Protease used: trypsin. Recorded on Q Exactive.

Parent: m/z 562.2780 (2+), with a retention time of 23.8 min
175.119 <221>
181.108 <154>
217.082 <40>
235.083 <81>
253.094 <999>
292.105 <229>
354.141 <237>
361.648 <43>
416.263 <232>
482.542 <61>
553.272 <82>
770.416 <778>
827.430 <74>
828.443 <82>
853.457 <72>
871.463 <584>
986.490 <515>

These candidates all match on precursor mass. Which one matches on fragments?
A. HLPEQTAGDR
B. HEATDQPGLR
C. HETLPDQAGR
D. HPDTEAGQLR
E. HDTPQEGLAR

Option E.

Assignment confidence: 0.99
Matched peaks: y1+ at 175.119, y4+ at 416.263, y7+ at 770.416, y8+ at 871.463, y9+ at 986.490, b2+ at 253.094, b3+ at 354.141, y8-H2O+ at 853.457, b2-H2O+ at 235.083, parent-H2O++ at 553.272, internal DT at 217.082